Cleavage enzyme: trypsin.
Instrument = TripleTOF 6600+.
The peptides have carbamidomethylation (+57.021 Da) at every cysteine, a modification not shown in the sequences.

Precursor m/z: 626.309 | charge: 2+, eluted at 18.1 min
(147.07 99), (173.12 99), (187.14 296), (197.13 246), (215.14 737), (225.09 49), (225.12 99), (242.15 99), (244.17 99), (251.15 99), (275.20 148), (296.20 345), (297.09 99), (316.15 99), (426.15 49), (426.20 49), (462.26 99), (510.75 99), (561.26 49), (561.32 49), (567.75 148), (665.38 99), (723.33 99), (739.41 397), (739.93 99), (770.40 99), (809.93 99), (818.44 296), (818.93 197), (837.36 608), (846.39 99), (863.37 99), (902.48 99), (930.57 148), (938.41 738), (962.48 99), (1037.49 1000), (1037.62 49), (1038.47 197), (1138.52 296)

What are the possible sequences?
ITVTDMDSIEK - high

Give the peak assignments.
y9+: 1037.49
y8+: 938.41
b2+: 215.14
y7+: 837.36
b3-H2O+: 296.20
a2+: 187.14
y10+: 1138.52
b2-H2O+: 197.13
b8+: 863.37
y10-NH3++: 561.26

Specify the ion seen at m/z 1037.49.
The peak at m/z 1037.49 is y9+: the last 9 residues (VTDMDSIEK), charge 1+.